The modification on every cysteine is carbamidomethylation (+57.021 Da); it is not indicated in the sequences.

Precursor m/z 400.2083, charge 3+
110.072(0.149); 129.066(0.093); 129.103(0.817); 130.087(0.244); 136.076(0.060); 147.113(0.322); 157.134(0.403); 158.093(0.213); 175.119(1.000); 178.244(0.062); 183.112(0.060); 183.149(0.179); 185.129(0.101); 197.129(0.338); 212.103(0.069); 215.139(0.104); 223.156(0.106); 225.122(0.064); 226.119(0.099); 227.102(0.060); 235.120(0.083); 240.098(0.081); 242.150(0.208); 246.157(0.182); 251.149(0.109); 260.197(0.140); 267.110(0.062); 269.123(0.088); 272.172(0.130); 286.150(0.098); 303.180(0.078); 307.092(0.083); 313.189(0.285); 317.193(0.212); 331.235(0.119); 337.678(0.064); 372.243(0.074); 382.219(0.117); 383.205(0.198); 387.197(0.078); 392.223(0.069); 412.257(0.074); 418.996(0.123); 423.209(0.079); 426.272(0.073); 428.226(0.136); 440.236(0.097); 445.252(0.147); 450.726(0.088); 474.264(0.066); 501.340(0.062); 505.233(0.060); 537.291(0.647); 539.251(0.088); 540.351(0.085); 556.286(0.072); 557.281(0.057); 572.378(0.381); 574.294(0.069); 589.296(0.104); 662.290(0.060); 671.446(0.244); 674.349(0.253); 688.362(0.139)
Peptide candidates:
  ALNPEHPHQR - near certain, 99%
Formula: C51H79N19O15 | Precursor mass error: +2.3 ppm | Explained intensity: 32% | Backbone bonds with an ion: 7 of 9 | Residues whose order the peaks leave open: A1-L2, P4-E5
Fragment matches:
110.072  immonium H
157.134  a2+
158.093  y1-NH3+
175.119  y1+
185.129  b2+
286.150  y2-NH3+
303.180  y2+
337.678  y5++
423.209  y3-NH3+
440.236  y3+
450.726  y7++
537.291  y4+
674.349  y5+
Apparently also in the isolation window: KVAAVAIK, charge 2, m/z 400.27; its peaks: y1+ 147.113, y2+ 260.197, y3+ 331.235, y5+ 501.340, b6+ 540.351, y6+ 572.378, y7+ 671.446

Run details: The sample was obtained from Moorella thermoacetica ATCC 39073. Sample conditions: strain: ATCC 39073. Protease used: trypsin. The instrument was Orbitrap Fusion Lumos, and the fragmentation method was HCD.